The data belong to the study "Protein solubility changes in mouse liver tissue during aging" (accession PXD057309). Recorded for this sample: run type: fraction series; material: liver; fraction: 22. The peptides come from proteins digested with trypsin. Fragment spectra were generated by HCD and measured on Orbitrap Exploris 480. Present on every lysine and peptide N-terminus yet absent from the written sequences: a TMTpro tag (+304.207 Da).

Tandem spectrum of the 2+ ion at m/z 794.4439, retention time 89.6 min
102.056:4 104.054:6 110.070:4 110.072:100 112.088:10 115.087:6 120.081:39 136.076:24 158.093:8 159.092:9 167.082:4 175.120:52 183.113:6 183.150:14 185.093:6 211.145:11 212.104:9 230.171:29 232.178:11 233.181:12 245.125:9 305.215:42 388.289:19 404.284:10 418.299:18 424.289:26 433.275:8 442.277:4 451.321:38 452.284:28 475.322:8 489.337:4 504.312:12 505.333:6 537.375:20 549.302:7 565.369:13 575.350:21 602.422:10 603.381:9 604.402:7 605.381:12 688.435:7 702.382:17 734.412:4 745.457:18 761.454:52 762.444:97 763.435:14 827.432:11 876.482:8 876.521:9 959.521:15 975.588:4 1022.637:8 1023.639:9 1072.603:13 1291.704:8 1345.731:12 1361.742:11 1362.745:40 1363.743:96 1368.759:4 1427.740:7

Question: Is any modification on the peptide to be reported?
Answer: Yes. The peptide carries the following: oxidation on M3.

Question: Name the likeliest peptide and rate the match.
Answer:
- FIM(+15.99)DLVSSLSR - very high, 99%

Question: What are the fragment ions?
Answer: M immonium 104.054; R-NH3 immonium 112.088; F immonium 120.081; y1-NH3 158.093; y1 175.120; y2-NH3 245.125; intact tag 305.215; a1 424.289; b1 452.284; a2 537.375; y5 549.302; b2 565.369; y7 761.454; parent-CH4SO(2+) 762.444; b4-CH4SO 763.435; b4 827.432; y8 876.482; b5-CH4SO 876.521; y9-CH4SO 959.521; b6-CH4SO 975.588; y10-CH4SO 1072.603

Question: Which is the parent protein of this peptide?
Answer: Neprilysin (Mme, Q61391), residues 375 to 385.

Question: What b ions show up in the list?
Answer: b1, b2 and b4.